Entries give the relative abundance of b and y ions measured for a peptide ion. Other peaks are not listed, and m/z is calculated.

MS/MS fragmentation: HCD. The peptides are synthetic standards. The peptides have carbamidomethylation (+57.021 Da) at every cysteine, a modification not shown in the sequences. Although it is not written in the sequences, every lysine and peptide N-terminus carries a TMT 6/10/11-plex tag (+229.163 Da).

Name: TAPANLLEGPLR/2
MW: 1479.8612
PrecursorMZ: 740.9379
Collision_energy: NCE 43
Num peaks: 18
175.119 40 y1
288.203 2 y2
331.218 67 b1
385.256 10 y3
402.255 55 b2
442.277 100 y4
499.308 2 b3
570.345 13 b4
571.320 9 y5
684.388 58 b5
797.472 32 b6
910.556 9 b7
911.531 7 y8
982.568 6 y9
1039.599 8 b8
1079.621 35 y10
1096.620 6 b9
1150.658 17 y11

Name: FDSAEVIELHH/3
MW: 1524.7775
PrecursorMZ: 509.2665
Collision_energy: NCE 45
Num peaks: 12
156.077 95 y1
293.136 18 y2
377.239 24 b1
406.220 8 y3
492.266 100 b2
535.262 10 y4
579.298 87 b3
648.346 7 y5
650.335 61 b4
747.415 1 y6
779.377 59 b5
878.446 5 b6

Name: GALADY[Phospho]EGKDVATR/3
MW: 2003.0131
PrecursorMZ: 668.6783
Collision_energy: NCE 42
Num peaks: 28
175.119 81 y1
276.167 17 y2
287.192 30 b1
347.204 24 y3
358.229 54 b2
446.272 100 y4
459.782 5 y6²⁺
471.313 42 b3
488.293 23 y7²⁺
542.350 24 b4
552.814 4 y8²⁺
561.299 10 y5
657.377 63 b5
674.329 18 y9²⁺
722.368 5 b9²⁺
731.842 3 y10²⁺
767.361 4 y11²⁺
779.881 27 b10²⁺
823.903 1 y12²⁺
829.416 5 b11²⁺
859.422 1 y13²⁺
864.934 3 b12²⁺
900.407 5 b6
915.458 6 b13²⁺
975.578 3 y7
1029.449 4 b7
1086.471 2 b8
1533.715 1 y11

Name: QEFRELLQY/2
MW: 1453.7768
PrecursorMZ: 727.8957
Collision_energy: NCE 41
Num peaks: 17
182.081 19 y1
310.140 8 y2
358.229 55 b1
395.724 34 b4²⁺
460.245 36 b5²⁺
487.271 100 b2
516.787 26 b6²⁺
573.329 18 b7²⁺
634.340 48 b3
637.359 12 b8²⁺
790.441 4 b4
821.452 6 y6
919.484 8 b5
968.520 31 y7
1032.568 9 b6
1097.563 8 y8
1145.652 4 b7

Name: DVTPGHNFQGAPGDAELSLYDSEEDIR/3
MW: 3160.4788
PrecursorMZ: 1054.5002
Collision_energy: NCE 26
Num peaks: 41
175.119 6 y1
288.203 23 y2
345.197 2 b1
403.230 2 y3
418.727 8 b6²⁺
475.748 20 b7²⁺
532.273 3 y4
545.313 13 b3
549.282 18 b8²⁺
613.312 31 b9²⁺
641.823 36 b10²⁺
670.322 2 y11²⁺
677.341 100 b11²⁺
699.387 4 b5
725.867 3 b12²⁺
748.347 11 y6
754.378 3 b13²⁺
811.892 19 b14²⁺
836.446 7 b6
847.410 6 b15²⁺
863.374 7 y7
904.913 23 y16²⁺
911.932 13 b16²⁺
940.431 2 y17²⁺
950.489 4 b7
968.474 13 b17²⁺
1011.990 5 b18²⁺
1026.438 11 y8
1068.532 3 b19²⁺
1097.558 3 b8
1139.521 4 y9
1150.063 2 b20²⁺
1207.577 5 b21²⁺
1225.616 2 b9
1226.554 10 y10
1339.638 5 y11
1353.675 12 b11
1437.649 4 b25²⁺
1468.680 3 y12
1539.717 3 y13
1808.818 8 y16

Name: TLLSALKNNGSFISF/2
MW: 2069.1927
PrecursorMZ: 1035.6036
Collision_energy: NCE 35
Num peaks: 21
166.086 10 y1
253.118 17 y2
331.218 66 b1
444.302 76 b2
557.386 60 b3
593.402 32 b7²⁺
644.418 38 b4
650.424 31 b8²⁺
707.445 59 b9²⁺
715.455 33 b5
735.956 28 b10²⁺
779.472 100 b11²⁺
828.539 28 b6
853.006 99 b12²⁺
909.548 61 b13²⁺
953.064 25 b14²⁺
1185.797 6 b7
1242.668 7 y9
1355.752 7 y10
1426.789 7 y11
1513.821 11 y12

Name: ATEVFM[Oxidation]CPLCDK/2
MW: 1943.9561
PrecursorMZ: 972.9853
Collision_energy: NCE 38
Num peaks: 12
301.207 38 b1
376.276 100 y1
402.255 24 b2
491.303 18 y2
531.298 91 b3
630.366 53 b4
651.333 23 y3
764.417 4 y4
777.434 28 b5
861.470 53 y5
924.470 4 b6
1021.501 17 y6

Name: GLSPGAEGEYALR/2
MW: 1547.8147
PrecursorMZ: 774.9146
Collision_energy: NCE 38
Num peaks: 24
175.119 100 y1
287.192 77 b1
288.203 12 y2
359.240 10 y3
400.276 79 b2
487.308 98 b3
522.303 55 y4
531.764 5 y10²⁺
641.382 18 b5
651.346 3 y5
708.367 59 y6
712.419 32 b6
837.410 9 y7
841.462 29 b7
898.483 18 b8
908.447 6 y8
965.469 15 y9
1027.526 49 b9
1062.521 65 y10
1149.553 27 y11
1190.589 12 b10
1261.626 13 b11
1262.638 14 y12
1374.710 10 b12

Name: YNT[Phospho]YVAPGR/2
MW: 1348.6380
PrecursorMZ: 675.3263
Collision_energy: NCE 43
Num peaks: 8
175.119 98 y1
232.140 5 y2
329.193 100 y3
393.234 58 b1
400.230 73 y4
499.299 25 y5
507.276 53 b2
662.362 44 y6

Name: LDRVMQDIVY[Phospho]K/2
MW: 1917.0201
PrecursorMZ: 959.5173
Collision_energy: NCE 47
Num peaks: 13
343.254 44 b1
376.276 59 y1
458.281 100 b2
544.292 36 b7²⁺
600.834 4 b8²⁺
614.382 38 b3
619.305 22 y2
713.451 4 b4
718.374 12 y3
831.458 11 y4
844.491 17 b5
972.550 10 b6
1087.577 57 b7